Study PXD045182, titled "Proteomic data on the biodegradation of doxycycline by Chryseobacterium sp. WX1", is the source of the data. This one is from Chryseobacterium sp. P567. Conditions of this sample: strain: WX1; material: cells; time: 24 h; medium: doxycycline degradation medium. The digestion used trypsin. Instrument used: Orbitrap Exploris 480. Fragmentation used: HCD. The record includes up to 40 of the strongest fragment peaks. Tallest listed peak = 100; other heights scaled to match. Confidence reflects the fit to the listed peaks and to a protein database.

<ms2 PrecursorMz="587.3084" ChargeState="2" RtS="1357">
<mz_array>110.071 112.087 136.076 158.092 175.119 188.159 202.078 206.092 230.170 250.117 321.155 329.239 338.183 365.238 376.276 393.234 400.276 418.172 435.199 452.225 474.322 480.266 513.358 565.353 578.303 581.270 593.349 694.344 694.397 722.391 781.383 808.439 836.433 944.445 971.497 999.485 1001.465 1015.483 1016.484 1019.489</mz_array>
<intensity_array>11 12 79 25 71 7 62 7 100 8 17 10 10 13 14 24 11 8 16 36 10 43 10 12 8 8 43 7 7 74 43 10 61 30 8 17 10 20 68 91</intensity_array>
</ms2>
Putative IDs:
1) [TMT6plex]-SYLENYR [high]
PTMs: a TMT 6/10/11-plex tag on the N-terminus | Calculated monoisotopic mass: 1172.6029 Da | Precursor error: -0.5 ppm | Bonds covered: 5 of 6 | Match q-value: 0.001 | Neutral mass: 1172.602 Da
Assigned peaks: {"tag ion": 230.170, "imm. Y": 136.076, "b4+": 722.391, "y1+": 175.119, "b5+": 836.433, "b2+": 480.266, "b3+": 593.349, "y3+": 452.225, "y1-NH3+": 158.092, "y2-NH3+": 321.155, "y3-NH3+": 435.199, "a3+": 565.353, "imm. R-NH3": 112.087, "y2+": 338.183, "a5+": 808.439, "prec-H2O++": 578.303, "y4+": 581.270, "a4+": 694.397, "y5+": 694.344}